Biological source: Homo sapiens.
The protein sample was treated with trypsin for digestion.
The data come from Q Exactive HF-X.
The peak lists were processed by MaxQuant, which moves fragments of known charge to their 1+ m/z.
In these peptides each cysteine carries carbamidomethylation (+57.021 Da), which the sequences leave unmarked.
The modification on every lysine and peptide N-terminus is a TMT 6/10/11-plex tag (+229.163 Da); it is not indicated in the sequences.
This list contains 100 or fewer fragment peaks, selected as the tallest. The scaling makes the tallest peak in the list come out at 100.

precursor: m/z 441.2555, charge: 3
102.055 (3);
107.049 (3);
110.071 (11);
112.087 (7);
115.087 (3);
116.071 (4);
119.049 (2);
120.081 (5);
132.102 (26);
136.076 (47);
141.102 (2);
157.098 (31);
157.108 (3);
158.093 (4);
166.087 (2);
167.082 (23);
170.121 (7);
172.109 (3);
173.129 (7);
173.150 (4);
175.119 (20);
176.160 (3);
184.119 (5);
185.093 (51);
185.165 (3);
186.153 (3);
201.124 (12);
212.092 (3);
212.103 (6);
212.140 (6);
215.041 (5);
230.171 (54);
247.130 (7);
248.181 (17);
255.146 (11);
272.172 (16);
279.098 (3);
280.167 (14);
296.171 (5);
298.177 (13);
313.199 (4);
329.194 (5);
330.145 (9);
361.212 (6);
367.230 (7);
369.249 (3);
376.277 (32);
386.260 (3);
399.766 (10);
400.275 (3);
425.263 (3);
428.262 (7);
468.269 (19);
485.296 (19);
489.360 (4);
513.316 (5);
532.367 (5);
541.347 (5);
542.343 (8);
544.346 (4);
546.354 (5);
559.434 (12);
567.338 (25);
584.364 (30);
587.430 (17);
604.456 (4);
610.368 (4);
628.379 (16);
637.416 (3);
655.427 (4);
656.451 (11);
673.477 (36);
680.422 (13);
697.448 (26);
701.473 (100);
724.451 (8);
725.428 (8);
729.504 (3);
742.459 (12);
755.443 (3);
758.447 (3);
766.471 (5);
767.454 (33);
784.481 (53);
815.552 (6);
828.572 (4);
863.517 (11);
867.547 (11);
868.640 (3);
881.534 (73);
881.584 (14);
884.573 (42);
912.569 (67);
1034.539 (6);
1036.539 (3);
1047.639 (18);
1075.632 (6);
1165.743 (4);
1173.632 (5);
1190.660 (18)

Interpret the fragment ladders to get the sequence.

Precursor: m/z 441.2555; charge: 3+; neutral mass: 1320.745 Da.

Start at 1.007 (a proton) and follow the b series from the N-terminus:
b1 587.430: +586.423 = K(+229.16) with the terminal +229.16
b2 701.473: +114.043 = N
b4 912.569: +211.096 = tentatively N + P, order unknown
b5 1075.632: +163.063 = Y
b6 1190.660: +115.028 = D
Last b ion to MH+ minus water: 113.08 = L/I

What the steps support is KN[211.096 Da]YDL; they leave the rest open. I and L are not distinguished.

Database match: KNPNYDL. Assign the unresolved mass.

Gap 211.096 -> PN (211.096)
Peptide mass: 1320.744 Da (calculated).

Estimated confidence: almost certain, 98%
Interpreted peaks: 132.10: y1, 247.13: y2, 587.43: b1, 701.47: b2, 399.77: b3++, 912.57: b4, 1075.63: b5, 1190.66: b6, 1173.63: b6-NH3, 559.43: a1, 673.48: a2, 884.57: a4, 1047.64: a5, 136.08: immonium Y, 230.17: cleaved tag